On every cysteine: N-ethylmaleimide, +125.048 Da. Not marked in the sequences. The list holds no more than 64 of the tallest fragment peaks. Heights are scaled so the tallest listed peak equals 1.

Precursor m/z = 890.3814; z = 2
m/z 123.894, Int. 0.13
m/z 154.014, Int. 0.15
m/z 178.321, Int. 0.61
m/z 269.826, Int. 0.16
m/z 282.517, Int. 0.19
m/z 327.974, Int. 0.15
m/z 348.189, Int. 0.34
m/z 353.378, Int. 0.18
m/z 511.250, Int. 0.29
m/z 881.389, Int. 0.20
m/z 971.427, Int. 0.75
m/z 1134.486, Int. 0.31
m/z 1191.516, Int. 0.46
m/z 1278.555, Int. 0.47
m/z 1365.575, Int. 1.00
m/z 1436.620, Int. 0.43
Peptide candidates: {"AGSQASSGYGGGTGMYSGGK": 0.90}
Elemental formula: C72H110N22O29S | Calculated mass: 1778.7530 Da | Bond coverage: 8 of 19 | Measured neutral mass: 1778.748 Da | Order not shown by the fragments: A1-Q4, G10-M15, S17-K20
Labelled peaks: y4 348.189; y5 +Y 511.250; y11 971.427; y12 +Y 1134.486; y13 +G 1191.516; y14 +S 1278.555; y15 +S 1365.575; y16 +A 1436.620; prec-H2O++ 881.389

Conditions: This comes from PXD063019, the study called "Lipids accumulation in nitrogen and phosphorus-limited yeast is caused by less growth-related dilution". The study's record names Yarrowia lipolytica and Rhodotorula toruloides. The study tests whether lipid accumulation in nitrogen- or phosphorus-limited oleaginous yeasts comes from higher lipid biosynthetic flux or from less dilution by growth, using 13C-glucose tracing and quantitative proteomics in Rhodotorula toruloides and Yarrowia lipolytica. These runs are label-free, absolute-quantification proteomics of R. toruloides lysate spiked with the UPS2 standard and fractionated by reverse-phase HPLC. Sample details: strain: IFO0880; material: cells; method: label-free data-dependent acquisition, Orbitrap Fusion Lumos. Proteins were cut into peptides with trypsin. Which fragmentation method? HCD.